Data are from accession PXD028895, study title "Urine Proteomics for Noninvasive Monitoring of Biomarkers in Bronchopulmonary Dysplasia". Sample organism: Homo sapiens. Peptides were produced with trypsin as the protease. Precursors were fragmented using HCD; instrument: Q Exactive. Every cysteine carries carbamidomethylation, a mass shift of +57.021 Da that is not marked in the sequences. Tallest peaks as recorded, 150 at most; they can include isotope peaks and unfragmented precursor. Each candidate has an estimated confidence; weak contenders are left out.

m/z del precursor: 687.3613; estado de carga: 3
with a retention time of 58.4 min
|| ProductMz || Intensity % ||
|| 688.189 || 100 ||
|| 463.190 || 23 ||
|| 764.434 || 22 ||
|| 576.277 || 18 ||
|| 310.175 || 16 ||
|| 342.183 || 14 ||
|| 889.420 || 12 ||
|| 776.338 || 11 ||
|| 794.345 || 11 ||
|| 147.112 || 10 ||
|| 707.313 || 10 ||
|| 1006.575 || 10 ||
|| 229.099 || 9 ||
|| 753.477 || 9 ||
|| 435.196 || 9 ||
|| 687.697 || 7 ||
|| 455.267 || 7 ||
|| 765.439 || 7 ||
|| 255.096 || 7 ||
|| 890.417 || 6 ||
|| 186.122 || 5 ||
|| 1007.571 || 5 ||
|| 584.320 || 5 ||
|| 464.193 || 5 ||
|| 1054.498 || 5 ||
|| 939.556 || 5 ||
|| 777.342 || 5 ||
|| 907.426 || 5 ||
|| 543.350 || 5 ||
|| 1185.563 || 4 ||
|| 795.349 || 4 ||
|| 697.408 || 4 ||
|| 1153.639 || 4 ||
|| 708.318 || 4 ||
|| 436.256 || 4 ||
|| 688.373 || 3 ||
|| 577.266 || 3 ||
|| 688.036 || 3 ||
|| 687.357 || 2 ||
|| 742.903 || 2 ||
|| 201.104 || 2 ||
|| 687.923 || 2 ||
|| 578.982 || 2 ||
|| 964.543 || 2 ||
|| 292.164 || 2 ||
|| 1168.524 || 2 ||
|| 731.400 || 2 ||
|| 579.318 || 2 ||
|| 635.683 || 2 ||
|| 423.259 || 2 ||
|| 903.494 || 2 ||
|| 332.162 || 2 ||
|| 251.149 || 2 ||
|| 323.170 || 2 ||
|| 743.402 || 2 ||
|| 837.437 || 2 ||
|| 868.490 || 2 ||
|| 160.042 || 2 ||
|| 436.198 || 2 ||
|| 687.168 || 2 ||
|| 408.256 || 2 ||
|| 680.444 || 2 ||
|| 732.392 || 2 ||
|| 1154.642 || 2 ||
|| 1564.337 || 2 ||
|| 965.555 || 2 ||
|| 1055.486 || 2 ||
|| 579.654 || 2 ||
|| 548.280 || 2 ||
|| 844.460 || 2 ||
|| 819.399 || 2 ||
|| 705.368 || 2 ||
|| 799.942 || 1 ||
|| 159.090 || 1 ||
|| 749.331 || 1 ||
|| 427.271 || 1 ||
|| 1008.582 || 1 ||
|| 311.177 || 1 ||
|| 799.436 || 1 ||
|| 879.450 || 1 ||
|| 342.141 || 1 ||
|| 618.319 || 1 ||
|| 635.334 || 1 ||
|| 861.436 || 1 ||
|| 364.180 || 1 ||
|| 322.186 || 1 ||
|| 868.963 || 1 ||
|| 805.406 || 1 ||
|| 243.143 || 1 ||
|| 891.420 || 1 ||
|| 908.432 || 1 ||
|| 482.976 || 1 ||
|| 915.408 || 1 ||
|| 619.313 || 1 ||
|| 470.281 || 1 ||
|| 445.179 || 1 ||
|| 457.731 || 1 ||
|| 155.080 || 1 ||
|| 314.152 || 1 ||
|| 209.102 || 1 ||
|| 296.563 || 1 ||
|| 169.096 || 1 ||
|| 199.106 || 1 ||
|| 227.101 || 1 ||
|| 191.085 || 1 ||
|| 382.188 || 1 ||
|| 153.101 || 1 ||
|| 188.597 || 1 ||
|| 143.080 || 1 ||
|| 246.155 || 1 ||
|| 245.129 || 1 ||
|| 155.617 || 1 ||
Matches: {"[+27.9949]-EPAHLMSLFGGKPMIIYK": 0.90}
PTMs: formylation on the N-terminus; Calculated mass: 2059.0635 Da; Explained intensity: 58%; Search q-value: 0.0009; Protein: Gelsolin (GSN, P06396); Location: 531-548; Organism: Homo sapiens; Measured neutral mass: 2059.062 Da
Fragment assignments:
147.112 y1
169.096 int. PA
186.122 int. GK
201.104 int. PM-28
209.102 int. AH
227.101 a2
229.099 int. PM
243.143 int. GGK
245.129 int. LM
251.149 int. HL
255.096 b2
292.164 y2-18
310.175 y2
311.177 y2 isotope
314.152 int. LMS-18
322.186 int. AHL
332.162 int. LMS
342.183 int. PMI
382.188 int. HLM
423.259 y3
435.196 a4
436.198 a4 isotope
445.179 b4-18
455.267 int. PMII
463.190 b4
464.193 b4 isotope
470.281 int. KPMI
548.280 a5
576.277 b5
578.982 y15^3
579.318 y15^3 isotope
579.654 y15^3 2nd isotope
687.357 precursor^3
707.313 b6
708.318 b6 isotope
742.903 y13^2
743.402 y13^2 isotope
764.434 y6
765.439 y6 isotope
776.338 b7-18
777.342 b7-18 isotope
794.345 b7
795.349 b7 isotope
799.436 y14^2
799.942 y14^2 isotope
819.399 b15^2
889.420 b8-18
890.417 b8-18 isotope
891.420 b8-18 2nd isotope
903.494 y16^2
907.426 b8
908.432 b8 isotope
1006.575 y9
1007.571 y9 isotope
1008.582 y9 2nd isotope
1054.498 b9
1153.639 y10
1154.642 y10 isotope
1168.524 b11